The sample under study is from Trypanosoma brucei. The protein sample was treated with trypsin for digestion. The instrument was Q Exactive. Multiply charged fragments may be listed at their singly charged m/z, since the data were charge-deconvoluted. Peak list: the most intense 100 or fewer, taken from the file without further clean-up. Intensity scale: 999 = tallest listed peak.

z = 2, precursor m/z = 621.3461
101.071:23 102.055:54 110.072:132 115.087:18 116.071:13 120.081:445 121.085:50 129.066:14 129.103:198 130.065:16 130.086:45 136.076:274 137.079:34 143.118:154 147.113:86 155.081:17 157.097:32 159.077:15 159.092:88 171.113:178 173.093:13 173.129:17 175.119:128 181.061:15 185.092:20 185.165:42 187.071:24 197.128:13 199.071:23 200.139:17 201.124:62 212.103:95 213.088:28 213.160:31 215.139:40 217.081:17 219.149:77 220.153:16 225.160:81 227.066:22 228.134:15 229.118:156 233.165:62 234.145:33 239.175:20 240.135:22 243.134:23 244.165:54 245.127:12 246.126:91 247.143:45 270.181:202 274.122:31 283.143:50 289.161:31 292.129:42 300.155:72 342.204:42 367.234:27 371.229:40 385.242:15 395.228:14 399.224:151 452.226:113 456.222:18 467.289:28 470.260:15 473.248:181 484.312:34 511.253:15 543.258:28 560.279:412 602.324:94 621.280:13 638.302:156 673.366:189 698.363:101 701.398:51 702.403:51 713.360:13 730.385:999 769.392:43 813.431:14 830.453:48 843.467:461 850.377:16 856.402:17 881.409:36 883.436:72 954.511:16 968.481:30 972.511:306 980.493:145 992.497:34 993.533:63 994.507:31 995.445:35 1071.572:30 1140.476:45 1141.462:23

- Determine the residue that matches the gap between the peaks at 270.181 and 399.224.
  The step is 129.043; glutamate (E) has residue mass 129.043 and matches it.

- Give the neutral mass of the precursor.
  M = (m/z − 1.00728) × 2 = 1240.678 Da.

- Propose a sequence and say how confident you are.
  GLVELGISPNSR
ID confidence: secure

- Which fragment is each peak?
  730.39 y7, 843.47 y8, 560.28 y5, 972.51 y9, 270.18 b3, 673.37 y6, 473.25 y4, 171.11 b2, 229.12 int(VE), 143.12 a2, 399.22 b4, 175.12 y1, 212.10 int(PN), 300.16 int(ELG), 201.12 int(IS), 102.06 imm E, 342.20 int(LVE), 185.17 int(LV-CO), 215.14 int(EL-CO), 371.23 a4, 157.10 int(SP-CO), 213.16 int(LV), 1071.57 y10, 543.26 y5-NH3, 243.13 int(EL), 185.09 int(SP), 456.22 y4-NH3, 173.13 int(IS-CO), 713.36 y7-NH3, 245.13 y2-NH3

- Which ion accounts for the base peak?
  The peak at m/z 730.385 belongs to y7, i.e. the last 7 residues (GISPNSR), charge 1+.

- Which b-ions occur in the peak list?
  b2, b3 and b4.

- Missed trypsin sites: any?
  None.